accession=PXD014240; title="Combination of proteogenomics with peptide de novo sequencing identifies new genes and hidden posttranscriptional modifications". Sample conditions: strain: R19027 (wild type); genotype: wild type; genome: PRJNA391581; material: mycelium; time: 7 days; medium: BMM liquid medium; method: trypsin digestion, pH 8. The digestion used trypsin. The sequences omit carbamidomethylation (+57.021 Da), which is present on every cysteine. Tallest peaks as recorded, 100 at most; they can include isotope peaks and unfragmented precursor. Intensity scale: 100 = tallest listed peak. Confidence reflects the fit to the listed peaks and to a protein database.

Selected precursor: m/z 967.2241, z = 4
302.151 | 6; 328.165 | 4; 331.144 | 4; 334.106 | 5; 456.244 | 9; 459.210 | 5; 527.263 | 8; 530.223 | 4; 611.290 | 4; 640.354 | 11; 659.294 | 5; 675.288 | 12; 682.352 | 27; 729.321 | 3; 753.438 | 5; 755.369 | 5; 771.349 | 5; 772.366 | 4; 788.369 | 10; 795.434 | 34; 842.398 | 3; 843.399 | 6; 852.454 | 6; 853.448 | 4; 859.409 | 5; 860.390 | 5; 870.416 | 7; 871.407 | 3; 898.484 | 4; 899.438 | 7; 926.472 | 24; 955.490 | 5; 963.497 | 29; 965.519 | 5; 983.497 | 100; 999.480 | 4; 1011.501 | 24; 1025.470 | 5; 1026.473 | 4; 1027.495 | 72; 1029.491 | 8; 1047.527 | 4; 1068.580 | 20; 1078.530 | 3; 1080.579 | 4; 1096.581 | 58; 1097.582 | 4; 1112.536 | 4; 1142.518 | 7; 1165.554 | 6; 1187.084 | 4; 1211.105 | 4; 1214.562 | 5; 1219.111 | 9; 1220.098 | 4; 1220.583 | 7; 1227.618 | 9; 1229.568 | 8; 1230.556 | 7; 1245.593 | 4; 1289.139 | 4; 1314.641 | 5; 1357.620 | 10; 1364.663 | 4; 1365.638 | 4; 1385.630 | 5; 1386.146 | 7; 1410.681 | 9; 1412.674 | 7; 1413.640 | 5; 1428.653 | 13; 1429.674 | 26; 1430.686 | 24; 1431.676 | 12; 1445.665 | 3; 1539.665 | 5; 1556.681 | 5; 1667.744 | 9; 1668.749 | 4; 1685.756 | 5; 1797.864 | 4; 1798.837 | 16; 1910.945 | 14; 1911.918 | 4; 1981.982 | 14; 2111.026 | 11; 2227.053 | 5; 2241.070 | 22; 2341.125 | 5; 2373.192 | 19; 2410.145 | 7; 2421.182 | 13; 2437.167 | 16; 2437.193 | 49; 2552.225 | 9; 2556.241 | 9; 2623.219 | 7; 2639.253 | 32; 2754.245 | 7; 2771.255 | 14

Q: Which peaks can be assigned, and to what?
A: 459.210 y3 +HM(+15.99)R | 675.288 y5 +SE | 788.369 y6 +L | 859.409 y7 +A | 1027.495 y9 +PA | 1142.518 y10 +D | 1229.568 y11 +S | 1357.620 y12 +Q | 1428.653 y13 +A | 1556.681 y14 +Q | 1797.864 y16 +LQ | 899.438 y16 2+ | 1910.945 y17 +I | 1981.982 y18 +A | 2241.070 y20 +MQ | 2437.193 y22 +PV | 1219.111 y22 2+ | 2552.225 y23 +D | 2639.253 y24 +S | 1385.630 y25 2+ +M | 682.352 b6 | 795.434 b7 +I | 926.472 b8 +M | 983.497 b9 +G | 1096.581 b10 +I | 1227.618 b11 +M | 1314.641 b12 +S | 1429.674 b13 +D | 611.290 y5-CH4SO | 771.349 y6-NH3 | 842.398 y7-NH3 | 963.497 y9-CH4SO | 1078.530 y10-CH4SO | 1165.554 y11-CH4SO | 1364.663 y13-CH4SO | 1539.665 y14-NH3 | 1667.744 y15-NH3 | 1112.536 y20-NH3 2+ | 2373.192 y22-CH4SO | 1412.674 b13-NH3 | 755.369 b14-NH3 2+ | 870.416 b16-NH3 2+ | 2421.182 b22-NH3 | 1211.105 b22-NH3 2+ | 898.484 a8 | 1068.580 a10 | 302.151 internal IMG | 331.144 internal MQA | 334.106 internal MSD | 527.263 internal PVMQA | 1097.582 b10 M+1 | 1430.686 b13 M+1 | 1668.749 y15-NH3 M+1

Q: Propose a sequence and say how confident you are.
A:
  LARDPEIMGIMSDPVMQAILQQAQSDPAALSEHM(+15.99)R [0.99]

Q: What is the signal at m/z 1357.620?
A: The signal at m/z 1357.620 corresponds to y12, namely the last 12 residues (QSDPAALSEHMR), charge 1+.

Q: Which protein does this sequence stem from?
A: STI1 domain-containing protein (SMACR_01394, A0A8S8ZUE7), residues 521 to 555.

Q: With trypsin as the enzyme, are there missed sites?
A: 1; cleavage was missed after R3.